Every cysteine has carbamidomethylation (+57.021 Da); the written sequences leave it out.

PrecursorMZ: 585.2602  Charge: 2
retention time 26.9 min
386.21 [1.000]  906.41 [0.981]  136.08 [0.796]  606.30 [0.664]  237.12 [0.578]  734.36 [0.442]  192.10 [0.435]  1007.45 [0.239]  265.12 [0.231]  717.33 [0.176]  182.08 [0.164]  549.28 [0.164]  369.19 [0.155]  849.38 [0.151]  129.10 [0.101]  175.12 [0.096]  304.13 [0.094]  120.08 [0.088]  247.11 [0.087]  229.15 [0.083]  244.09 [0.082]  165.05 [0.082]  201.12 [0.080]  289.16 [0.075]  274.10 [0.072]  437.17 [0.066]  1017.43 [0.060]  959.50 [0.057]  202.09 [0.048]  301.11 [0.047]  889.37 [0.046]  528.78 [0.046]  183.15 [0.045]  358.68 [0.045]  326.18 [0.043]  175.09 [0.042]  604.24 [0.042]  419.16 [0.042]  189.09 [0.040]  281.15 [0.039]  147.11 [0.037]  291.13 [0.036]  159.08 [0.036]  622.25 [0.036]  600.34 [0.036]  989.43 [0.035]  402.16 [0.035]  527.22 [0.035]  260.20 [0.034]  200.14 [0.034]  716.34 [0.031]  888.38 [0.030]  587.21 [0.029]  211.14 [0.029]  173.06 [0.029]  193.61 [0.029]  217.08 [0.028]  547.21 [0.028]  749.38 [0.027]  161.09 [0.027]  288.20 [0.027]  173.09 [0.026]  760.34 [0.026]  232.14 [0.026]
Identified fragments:
mz,ion
136.08,Imm-Y
182.08,y1
189.09,a2
217.08,b2
281.15,y2
547.21,b4
889.37,b7
Best hit: SEQW[Oxidation]NVEVY
Assignment confidence: weak, 40%
Next best: none

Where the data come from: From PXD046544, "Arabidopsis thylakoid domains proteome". The material is from Arabidopsis thaliana. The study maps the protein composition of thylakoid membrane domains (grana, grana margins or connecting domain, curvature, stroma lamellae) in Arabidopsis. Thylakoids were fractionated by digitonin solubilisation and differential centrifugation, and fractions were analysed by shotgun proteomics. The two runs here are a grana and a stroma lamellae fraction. Sample details: strain: Col-0; genotype: wild type; material: thylakoid grana fraction. Proteins were cut into peptides with trypsin. The fragmentation method was HCD, and the measurements were made on Q Exactive.